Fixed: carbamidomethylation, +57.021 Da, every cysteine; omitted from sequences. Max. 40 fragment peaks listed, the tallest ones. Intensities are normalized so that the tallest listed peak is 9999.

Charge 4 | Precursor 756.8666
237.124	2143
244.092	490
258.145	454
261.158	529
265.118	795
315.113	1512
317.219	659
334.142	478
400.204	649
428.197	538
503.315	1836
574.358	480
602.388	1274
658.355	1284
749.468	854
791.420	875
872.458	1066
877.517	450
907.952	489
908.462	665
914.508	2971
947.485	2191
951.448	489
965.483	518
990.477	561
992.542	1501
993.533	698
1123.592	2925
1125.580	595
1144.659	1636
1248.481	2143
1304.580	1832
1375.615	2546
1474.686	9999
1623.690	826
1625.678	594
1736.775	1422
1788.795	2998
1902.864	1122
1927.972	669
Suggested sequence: AVACQQAEHTHAAVPCGIMDQFVSVLGK - 90%
Calculated monoisotopic mass: 3023.4416 Da; Precursor error: -1.4 ppm; Explained intensity: 52%; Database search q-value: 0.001; Protein match: Galactokinase (galk1, Q5XJU9); Residues: 168-195; Species: Danio rerio; Precursor neutral mass: 3023.437 Da
Fragment annotation:
317.219,y3
503.315,y5
602.388,y6
877.517,y8
992.542,y9
1123.592,y10
1304.580,b12
1375.615,b13
1474.686,b14
1788.795,b17
951.448,b18^2
244.092,internal DQ
315.113,internal PCG
428.197,internal AVPC

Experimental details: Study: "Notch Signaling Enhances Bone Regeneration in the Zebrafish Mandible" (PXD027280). The material is from Danio rerio. The proteins were cleaved with trypsin. The experiment used Q Exactive HF as its mass spectrometer. Charge deconvolution was applied to those fragments whose charge was readable.